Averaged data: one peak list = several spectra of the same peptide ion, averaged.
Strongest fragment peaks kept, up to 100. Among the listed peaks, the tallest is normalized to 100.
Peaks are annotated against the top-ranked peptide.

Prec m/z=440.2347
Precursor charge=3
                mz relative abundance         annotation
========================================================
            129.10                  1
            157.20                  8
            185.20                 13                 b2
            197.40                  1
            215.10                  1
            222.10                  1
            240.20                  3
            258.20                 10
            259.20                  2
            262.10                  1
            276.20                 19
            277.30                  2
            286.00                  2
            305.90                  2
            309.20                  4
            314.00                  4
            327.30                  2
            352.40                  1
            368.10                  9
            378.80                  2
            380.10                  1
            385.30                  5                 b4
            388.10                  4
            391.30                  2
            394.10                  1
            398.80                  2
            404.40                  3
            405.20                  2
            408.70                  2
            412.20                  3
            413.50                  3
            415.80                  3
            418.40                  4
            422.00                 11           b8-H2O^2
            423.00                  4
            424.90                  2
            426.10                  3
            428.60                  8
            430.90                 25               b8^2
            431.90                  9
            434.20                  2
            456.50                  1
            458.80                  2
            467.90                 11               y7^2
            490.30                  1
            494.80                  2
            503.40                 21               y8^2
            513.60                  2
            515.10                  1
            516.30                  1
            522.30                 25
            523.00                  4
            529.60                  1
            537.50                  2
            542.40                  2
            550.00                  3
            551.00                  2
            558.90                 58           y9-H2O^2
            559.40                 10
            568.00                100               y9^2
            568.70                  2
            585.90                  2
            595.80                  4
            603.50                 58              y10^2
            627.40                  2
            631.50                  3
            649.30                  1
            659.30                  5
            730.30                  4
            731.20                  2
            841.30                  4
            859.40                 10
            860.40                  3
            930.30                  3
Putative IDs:
* LAEAEQMSKRR: 0.99
Modified residues: none | Molecular formula: C53H95N19O18S | Matched intensity: 56% | Bonds covered: 5 of 10 | From protein: Pre-mRNA-splicing factor cdc5 (cdc5, P39964) | Protein positions: 300-310 | Species: Schizosaccharomyces pombe

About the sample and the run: Sample from Schizosaccharomyces pombe. Spectra were acquired by CID fragmentation. Fragment masses are of low resolution, good to about 0.5 m/z.